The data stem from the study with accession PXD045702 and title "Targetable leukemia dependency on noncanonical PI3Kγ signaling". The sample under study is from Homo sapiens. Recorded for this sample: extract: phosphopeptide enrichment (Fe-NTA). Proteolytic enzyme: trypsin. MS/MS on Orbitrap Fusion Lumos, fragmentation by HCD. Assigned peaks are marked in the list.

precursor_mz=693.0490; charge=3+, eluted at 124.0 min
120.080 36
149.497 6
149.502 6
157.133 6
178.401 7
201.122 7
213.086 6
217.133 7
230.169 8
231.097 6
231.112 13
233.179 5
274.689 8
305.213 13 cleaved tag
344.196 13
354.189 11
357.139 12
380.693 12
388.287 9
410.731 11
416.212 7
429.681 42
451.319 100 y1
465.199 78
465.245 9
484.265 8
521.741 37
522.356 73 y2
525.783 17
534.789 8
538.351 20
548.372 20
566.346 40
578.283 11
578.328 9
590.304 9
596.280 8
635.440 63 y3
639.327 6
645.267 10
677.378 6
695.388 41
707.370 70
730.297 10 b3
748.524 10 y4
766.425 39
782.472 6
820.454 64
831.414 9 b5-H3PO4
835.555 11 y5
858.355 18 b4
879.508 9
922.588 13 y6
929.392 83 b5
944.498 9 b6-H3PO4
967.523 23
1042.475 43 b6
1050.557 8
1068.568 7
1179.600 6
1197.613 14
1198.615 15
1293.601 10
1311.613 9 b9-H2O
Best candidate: (tmtpro)-T(ph)DEQALLSSILAK(tmtpro) 0.90
Elemental formula: C76[13C]14H156N17[15N]4O31P | Theoretical neutral mass: 2076.1365 Da | Precursor mass error: -5.4 ppm | Bonds covered: 10 of 12 | Protein match: Ragulator complex protein LAMTOR1 (LAMTOR1, Q6IAA8) | Organism: Homo sapiens | Observed mass: 2076.125 Da
Probable second peptide in the scan: (tmtpro)-C(cam)LELFTELAEDK(tmtpro)/3 at m/z 692.71, with 566.346 is y2, 578.328 is b2, 695.388 is y3, 707.370 is b3, 766.425 is y4, 820.454 is b4, 879.508 is y5, 967.523 is b5, 1068.568 is b6, 1197.613 is b7